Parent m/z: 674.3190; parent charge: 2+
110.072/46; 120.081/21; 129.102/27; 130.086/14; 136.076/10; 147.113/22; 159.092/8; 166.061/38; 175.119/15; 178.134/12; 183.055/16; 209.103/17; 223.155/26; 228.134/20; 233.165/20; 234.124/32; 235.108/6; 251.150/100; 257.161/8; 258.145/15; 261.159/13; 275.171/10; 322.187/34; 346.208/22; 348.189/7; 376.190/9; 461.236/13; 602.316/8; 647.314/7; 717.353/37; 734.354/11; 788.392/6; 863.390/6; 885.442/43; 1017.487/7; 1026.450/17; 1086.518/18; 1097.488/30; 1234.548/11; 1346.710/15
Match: LHAYESWDAQK (0.99)
Mods: none | Calculated mass: 1346.6255 Da | Explained intensity: 58% | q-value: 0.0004
Peak annotations:
ion	m/z
b2	251.150
immonium H	110.072
b3	322.187
y9	1097.488
y1-H2O	129.102
a2	223.155
y1	147.113
y3	346.208
internal HA	209.103
y8	1026.450
y2-NH3	258.145
y1-NH3	130.086
y4	461.236
y10	1234.548
y6	734.354
y2	275.171
immonium Y	136.076
y2-H2O	257.161
immonium W	159.092
y5	647.314
internal AY	235.108
y7	863.390

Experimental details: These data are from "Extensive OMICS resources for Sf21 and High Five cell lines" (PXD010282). The study covers Spodoptera frugiperda and Trichoplusia ni. Sample details: strain: Sf21; material: cells; extract: tryptic peptides, high pH reversed-phase prefractionated; method: MaxQuant Andromeda peak list, HCD FTMS. Proteolysis: trypsin. Multiply charged fragments may be listed at their singly charged m/z, since the data were charge-deconvoluted.